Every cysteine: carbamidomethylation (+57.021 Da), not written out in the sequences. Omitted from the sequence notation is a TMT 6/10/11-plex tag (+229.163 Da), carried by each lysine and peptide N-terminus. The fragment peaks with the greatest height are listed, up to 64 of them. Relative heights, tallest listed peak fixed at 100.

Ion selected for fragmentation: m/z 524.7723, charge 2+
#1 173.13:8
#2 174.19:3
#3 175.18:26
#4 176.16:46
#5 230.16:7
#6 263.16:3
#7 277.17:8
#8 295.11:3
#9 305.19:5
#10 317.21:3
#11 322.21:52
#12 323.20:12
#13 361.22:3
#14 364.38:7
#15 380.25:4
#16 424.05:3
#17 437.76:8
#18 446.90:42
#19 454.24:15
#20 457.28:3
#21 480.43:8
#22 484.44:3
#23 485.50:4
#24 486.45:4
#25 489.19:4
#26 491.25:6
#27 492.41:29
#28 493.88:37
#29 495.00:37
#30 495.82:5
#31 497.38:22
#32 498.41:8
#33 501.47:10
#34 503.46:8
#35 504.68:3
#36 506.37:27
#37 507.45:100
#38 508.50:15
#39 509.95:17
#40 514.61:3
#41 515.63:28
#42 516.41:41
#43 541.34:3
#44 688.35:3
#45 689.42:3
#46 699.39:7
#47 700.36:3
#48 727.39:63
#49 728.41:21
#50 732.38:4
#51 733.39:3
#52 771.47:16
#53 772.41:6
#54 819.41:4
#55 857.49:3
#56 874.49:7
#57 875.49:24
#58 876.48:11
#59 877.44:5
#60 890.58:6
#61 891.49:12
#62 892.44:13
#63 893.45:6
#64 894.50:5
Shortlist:
1. SHSGEFR 0.80
Measured neutral mass: 1047.530 Da
Annotated peaks: 175.18 is y1 +R | 322.21 is y2 +F | 732.38 is y6 | 317.21 is b1 +S | 454.24 is b2 +H | 541.34 is b3 +S | 727.39 is b5 +GE | 874.49 is b6 +F | 437.76 is b6(2+) | 305.19 is y2-NH3 | 491.25 is y4-NH3 | 699.39 is a5 | 515.63 is precursor-H2O(2+) | 728.41 is b5+i

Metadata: The specimen is from Homo sapiens. Enzyme: trypsin. Fragment spectra were generated by CID and measured on Orbitrap Fusion. Fragments were measured at unit resolution, so match them within 0.5 m/z.